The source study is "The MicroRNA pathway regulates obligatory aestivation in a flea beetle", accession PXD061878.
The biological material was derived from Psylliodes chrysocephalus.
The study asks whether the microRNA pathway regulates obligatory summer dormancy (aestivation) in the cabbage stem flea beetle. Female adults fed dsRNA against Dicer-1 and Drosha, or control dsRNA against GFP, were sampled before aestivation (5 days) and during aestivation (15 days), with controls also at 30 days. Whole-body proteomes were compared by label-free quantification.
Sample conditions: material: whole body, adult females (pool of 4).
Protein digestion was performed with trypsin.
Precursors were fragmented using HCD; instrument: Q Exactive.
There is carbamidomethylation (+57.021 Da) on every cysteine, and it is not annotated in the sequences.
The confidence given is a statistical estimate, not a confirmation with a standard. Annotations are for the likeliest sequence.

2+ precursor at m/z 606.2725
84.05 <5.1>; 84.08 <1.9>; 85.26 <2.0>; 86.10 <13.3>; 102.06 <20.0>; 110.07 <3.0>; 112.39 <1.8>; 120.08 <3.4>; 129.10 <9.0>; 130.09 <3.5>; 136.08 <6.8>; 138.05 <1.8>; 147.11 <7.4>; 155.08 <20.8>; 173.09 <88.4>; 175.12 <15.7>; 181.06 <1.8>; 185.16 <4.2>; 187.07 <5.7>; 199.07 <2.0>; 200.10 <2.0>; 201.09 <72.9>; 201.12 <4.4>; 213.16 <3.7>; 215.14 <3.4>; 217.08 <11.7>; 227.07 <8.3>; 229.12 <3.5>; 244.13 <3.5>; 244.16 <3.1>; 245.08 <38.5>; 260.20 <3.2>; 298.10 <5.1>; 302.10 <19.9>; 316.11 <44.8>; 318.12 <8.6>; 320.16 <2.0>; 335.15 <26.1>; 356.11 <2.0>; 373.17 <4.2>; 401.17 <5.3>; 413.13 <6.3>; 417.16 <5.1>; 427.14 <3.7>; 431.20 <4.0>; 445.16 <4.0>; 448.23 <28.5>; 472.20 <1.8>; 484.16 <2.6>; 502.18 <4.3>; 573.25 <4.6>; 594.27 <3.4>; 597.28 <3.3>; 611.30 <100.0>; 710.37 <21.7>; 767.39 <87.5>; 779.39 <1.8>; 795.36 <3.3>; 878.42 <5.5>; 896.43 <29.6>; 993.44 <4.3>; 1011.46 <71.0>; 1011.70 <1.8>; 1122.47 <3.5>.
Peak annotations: y1+ (175.12) | y2+ (335.15) | y3+ (448.23) | y4+ (611.30) | y5+ (710.37) | y6+ (767.39) | y7+ (896.43) | y8+ (1011.46) | b2+ (201.09) | b3+ (316.11) | b4+ (445.16) | b5+ (502.18) | y2-NH3+ (318.12) | y3-NH3+ (431.20) | y4-NH3+ (594.27) | y7-H2O+ (878.42) | y8-H2O+ (993.44) | b3-H2O+ (298.10) | b4-H2O+ (427.14) | a2+ (173.09) | a4+ (417.16) | internal-EG (187.07) | internal-ED-CO (217.08) | internal-ED-H2O (227.07) | internal-ED (245.08) | internal-DEG (302.10) | internal-GVY (320.16) | internal-DEGV (401.17) | immonium E-H2O (84.05) | immonium L/I (86.10) | immonium E (102.06) | immonium Y (136.08)
Top hit: AEDEGVYICR
Match confidence: high
Runners-up: n/a
Modifications: only the fixed ones; Chemical formula: C50H78N14O19S; Intensity explained: 86%; Bonds covered: 8 of 9; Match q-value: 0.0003; Order not shown by the fragments: A1-E2